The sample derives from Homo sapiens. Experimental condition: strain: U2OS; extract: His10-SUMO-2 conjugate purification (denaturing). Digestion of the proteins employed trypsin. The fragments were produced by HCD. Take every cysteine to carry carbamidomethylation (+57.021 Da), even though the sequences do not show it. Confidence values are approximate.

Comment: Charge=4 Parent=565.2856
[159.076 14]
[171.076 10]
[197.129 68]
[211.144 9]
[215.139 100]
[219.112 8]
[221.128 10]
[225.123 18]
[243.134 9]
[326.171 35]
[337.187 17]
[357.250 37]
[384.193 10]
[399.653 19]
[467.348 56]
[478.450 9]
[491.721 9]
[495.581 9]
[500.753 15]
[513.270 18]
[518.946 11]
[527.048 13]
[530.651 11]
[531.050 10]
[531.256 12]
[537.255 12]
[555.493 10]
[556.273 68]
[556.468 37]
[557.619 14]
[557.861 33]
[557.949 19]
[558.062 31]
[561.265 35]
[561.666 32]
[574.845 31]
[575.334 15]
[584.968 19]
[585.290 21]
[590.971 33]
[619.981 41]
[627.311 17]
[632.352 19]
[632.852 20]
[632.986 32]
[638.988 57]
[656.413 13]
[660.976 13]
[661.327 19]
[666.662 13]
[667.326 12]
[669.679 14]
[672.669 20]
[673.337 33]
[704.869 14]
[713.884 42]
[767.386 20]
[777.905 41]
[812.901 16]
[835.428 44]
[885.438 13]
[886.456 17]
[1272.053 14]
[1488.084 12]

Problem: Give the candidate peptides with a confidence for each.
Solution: {"ELTGSTDQYDQRHAGNKPIK": "high"}

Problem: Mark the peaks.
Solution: [(215.139, "a2"), (225.123, "b2-H2O"), (243.134, "b2"), (326.171, "b3-H2O"), (357.250, "y3"), (518.946, "y13+++"), (537.255, "DQRH internal"), (574.845, "y10++"), (590.971, "y15+++"), (619.981, "y16+++"), (632.352, "y11++"), (632.852, "y11++ M+1"), (638.988, "y17+++"), (656.413, "y6"), (672.669, "y18+++"), (713.884, "y12++"), (777.905, "y13++"), (835.428, "y14++")]

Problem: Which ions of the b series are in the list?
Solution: b2.

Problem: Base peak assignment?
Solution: For m/z 215.139, the assignment is a2: the first 2 residues (EL), charge 1+, minus CO.

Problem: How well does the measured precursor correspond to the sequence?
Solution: m/z (calc) = 565.2845; error = +2.0 ppm.

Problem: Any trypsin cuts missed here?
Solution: The missed-cleavage count is 1, with no cut after R12.